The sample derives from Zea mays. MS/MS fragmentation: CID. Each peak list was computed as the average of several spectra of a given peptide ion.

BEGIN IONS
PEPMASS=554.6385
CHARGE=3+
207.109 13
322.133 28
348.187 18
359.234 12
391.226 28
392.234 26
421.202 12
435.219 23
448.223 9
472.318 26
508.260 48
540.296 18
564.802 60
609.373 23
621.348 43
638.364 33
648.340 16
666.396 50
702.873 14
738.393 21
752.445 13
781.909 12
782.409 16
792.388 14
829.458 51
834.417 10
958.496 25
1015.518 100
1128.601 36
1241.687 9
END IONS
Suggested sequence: VSAYLLGEYGHLLAR [0.99]
Monoisotopic mass: 1660.8937 Da
Matched intensity: 78%
Bonds covered: 12 of 14
Annotation:
mz,ion
1015.518,y9
564.802,y10++
829.458,y7
666.396,y6
508.260,y9++
621.348,y11++
1128.601,y10
322.133,internal SAY
472.318,y4
958.496,y8
609.373,y5
435.219,internal SAYL
738.393,y13++
348.187,internal AYL
782.409,y14++ 13C
702.873,y12++
359.234,y3
421.202,b4
781.909,y14++
1241.687,y11